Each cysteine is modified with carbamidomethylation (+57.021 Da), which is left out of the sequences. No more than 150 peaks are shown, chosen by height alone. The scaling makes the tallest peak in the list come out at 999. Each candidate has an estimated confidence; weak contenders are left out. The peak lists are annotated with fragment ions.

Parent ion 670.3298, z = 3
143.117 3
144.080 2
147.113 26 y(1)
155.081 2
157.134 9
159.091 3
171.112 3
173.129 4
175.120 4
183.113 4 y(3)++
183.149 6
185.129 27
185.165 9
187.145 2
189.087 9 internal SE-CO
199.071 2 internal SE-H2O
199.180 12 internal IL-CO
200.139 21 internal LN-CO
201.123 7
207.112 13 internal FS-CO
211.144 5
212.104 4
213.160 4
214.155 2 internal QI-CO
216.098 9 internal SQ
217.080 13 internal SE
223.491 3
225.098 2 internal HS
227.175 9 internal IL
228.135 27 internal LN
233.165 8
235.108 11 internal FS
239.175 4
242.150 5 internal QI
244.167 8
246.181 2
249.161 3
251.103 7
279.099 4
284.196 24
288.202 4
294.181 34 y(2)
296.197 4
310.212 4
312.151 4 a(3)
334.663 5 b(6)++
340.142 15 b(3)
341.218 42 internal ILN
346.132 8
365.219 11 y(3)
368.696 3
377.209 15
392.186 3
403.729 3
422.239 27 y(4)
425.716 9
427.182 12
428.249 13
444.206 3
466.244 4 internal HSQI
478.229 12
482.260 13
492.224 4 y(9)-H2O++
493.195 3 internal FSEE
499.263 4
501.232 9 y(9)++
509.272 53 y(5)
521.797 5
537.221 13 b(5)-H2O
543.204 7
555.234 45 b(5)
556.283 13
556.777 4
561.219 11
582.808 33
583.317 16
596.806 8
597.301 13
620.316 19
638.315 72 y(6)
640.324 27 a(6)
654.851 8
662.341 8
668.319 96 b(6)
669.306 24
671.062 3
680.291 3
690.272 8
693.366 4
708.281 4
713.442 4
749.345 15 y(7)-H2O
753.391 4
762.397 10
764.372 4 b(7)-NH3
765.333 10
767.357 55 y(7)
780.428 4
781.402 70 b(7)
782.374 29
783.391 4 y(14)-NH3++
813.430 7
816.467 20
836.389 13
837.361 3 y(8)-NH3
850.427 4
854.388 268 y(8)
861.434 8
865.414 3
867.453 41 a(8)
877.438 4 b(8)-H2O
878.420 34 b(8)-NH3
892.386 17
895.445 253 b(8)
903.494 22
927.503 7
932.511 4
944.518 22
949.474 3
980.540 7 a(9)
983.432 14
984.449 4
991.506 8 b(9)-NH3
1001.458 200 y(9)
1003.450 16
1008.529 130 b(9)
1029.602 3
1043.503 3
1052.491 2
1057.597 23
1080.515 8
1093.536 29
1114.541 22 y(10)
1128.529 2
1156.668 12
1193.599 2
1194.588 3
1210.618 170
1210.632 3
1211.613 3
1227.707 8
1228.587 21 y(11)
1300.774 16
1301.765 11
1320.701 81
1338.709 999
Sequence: AMHSQILNIFSEESGAFK (99%)
Formula: C89H137N23O28S | Theoretical neutral mass: 2007.9724 Da | Error: -2.4 ppm | Explained intensity: 46% | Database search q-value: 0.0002 | Measured neutral mass: 2007.968 Da

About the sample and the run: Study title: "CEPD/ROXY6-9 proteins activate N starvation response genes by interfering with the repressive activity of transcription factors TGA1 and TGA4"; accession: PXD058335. The sample was taken from Arabidopsis thaliana. Sample conditions: strain: Col-0; material: root; treatment: biotin 150 µM, 1 h; extract: streptavidin pull-down of biotinylated proteins. Proteins were subjected to digestion with trypsin. Tandem mass spectra were obtained on Q Exactive HF. The software merged each recognised isotope cluster into one peak at charge 1.